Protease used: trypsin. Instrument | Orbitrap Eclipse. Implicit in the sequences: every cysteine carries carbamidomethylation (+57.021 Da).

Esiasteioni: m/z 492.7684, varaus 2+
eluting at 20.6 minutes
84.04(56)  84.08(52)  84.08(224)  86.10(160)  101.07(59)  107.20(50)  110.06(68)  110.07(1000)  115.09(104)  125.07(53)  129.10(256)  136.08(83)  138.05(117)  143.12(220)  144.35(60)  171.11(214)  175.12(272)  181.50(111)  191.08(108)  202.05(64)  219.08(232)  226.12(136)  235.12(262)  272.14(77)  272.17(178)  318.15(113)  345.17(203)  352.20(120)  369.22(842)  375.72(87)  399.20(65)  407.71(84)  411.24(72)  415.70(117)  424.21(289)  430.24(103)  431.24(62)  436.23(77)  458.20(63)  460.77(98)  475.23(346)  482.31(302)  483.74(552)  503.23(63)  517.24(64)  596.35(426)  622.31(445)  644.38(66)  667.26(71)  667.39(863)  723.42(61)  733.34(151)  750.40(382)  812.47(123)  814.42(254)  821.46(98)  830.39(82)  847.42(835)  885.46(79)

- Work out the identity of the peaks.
  86.10	immonium L/I
143.12	a2
171.11	b2
175.12	y1
272.17	y2
318.15	b3
352.20	y3-NH3
369.22	y3
375.72	y7-CH4SO++
399.20	y7-NH3++
407.71	y7++
460.77	prec-CH4SO++
482.31	y4
503.23	b5
596.35	y5
667.39	y6
814.42	y7
821.46	y8-CH4SO
885.46	y8

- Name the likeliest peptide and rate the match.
  VAM(+15.99)ANLPPR - near certain